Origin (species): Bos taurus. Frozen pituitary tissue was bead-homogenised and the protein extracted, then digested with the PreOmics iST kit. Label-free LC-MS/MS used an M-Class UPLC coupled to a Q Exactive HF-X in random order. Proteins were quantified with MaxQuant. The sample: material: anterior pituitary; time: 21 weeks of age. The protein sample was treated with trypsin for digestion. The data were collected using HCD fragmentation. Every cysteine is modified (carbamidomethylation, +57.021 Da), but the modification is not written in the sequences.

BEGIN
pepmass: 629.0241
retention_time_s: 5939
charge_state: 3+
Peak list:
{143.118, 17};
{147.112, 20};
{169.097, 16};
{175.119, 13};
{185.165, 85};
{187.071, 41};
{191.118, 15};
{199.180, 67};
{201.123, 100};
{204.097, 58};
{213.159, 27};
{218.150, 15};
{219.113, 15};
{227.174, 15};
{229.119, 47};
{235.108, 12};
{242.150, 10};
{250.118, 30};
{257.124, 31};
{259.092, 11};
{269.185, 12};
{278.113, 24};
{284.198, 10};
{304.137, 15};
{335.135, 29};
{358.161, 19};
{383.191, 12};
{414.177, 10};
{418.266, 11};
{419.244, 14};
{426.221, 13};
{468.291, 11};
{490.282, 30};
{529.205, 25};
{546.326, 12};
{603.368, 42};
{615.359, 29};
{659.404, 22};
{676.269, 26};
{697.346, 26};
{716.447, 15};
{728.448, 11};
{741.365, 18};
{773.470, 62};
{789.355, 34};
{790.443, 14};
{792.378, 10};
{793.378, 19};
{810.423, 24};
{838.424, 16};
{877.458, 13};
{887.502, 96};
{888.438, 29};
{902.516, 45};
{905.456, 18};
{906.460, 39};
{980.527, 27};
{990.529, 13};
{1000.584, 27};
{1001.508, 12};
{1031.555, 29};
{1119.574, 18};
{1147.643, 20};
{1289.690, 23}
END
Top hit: LLGAQIGLEDFIFAHIK
Match confidence: 90%
PTMs: none | Chemical formula: C90H141N21O23 | Calculated monoisotopic mass: 1884.0509 Da | Matched intensity: 13% | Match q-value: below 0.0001 | From protein: PDZ domain-containing protein GIPC2 (GIPC2, Q1JQD4) | Protein's organism: Bos taurus
Fragment matches: [(199.180, "a2"), (615.359, "y5"), (1289.690, "y11"), (147.112, "y1"), (1119.574, "y9"), (227.174, "b2"), (990.529, "y8"), (468.291, "y4"), (728.448, "y6"), (284.198, "b3")]
Probably mixed in: NYGLLSCFRK/2 at m/z 629.32, with b2 278.113, b3 335.135, y5 697.346, y6 810.423, y8 980.527